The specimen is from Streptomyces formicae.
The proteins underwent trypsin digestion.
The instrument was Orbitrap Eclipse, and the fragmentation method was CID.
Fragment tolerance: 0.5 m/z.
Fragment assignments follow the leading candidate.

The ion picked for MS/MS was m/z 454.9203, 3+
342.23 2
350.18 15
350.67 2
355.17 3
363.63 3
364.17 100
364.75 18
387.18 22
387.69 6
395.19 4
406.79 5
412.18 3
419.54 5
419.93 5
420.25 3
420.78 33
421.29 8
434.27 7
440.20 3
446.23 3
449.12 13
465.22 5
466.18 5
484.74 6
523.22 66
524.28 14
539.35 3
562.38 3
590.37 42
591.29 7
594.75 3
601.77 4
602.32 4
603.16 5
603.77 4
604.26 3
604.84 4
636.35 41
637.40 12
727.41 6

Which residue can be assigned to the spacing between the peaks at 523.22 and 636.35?
The peaks are 113.13 apart, matching leucine or isoleucine (L/I) with residue mass 113.08.

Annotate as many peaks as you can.
y3 +YGR (395.19) | y5 +GA (523.22) | y6 +L (636.35) | y7 2+ +H (387.18) | y9 2+ +GV (465.22) | b1 +(+304.21)-E (434.27) | b3 +GV (590.37) | b4 +H (727.41) | b4 2+ (364.17) | b5 2+ +L (420.78) | b7 2+ +GA (484.74) | a3 (562.38) | y5 isotope (524.28) | b3 isotope (591.29) | y6 isotope (637.40)

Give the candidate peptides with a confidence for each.
(+304.21)-EGVHLGAYGR (99%)

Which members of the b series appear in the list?
b1, b3, b4, b5 and b7.